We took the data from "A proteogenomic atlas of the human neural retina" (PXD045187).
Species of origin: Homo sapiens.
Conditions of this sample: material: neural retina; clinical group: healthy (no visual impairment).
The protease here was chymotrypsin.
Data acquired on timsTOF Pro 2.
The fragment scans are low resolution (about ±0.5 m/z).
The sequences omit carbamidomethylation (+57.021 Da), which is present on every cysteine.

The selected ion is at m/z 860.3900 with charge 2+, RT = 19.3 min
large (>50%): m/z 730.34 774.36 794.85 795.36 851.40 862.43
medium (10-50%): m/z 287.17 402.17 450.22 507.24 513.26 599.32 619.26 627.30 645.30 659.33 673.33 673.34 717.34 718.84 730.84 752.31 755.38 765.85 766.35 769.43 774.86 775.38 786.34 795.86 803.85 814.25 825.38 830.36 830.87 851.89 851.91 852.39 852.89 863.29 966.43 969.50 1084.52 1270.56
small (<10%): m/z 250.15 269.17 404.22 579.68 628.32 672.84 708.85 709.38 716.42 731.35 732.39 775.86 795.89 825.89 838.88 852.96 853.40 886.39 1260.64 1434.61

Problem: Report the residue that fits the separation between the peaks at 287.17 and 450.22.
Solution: With a residue mass of 163.06, tyrosine (Y) matches the gap of 163.05.

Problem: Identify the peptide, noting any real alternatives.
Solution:
  ATNYGEDLTKNHDEL, probability 98%

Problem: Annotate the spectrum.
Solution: 513.26 y4; 627.30 y5; 755.38 y6; 969.50 y8; 1084.52 y9; 1270.56 y11; 717.34 y12++; 774.36 y13++; 287.17 b3; 450.22 b4; 507.24 b5; 672.84 b12++; 730.34 b13++; 794.85 b14++; 269.17 b3-H2O; 619.26 b6-NH3; 851.40 parent-H2O++; 628.32 y5 iso1